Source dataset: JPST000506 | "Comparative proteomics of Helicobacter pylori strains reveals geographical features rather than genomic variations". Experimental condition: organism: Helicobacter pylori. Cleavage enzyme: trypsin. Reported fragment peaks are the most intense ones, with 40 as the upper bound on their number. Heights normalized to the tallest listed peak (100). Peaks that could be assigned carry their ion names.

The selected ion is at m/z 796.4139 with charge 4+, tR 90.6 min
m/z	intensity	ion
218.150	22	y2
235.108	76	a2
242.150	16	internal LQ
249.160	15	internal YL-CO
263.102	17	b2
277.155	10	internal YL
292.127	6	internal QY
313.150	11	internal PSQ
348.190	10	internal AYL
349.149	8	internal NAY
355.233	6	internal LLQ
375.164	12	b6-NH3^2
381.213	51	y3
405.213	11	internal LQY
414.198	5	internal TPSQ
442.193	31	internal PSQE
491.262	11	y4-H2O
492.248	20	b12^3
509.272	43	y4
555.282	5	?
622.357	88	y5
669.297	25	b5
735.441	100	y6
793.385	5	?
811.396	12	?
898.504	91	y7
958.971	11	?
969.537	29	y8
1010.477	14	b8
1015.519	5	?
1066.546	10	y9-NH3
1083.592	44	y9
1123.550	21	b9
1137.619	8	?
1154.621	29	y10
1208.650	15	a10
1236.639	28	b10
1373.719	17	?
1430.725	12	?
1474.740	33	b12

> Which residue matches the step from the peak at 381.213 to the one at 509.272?
Between the peaks lies a gap of 128.059, matching glutamine (Q), for which the residue mass is 128.059.

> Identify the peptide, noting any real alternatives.
DFSYRPPFIIHTPSQELANAYLLQYAK, almost certain, 99%

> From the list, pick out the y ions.
y2, y3, y4, y5, y6, y7, y8, y9 and y10.

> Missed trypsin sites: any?
There are none.

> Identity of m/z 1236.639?
m/z 1236.639 is labelled b10, which refers to the first 10 residues (DFSYRPPFII), charge 1+.

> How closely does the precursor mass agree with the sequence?
From the calculated m/z, 796.4132, an error of +0.9 ppm follows.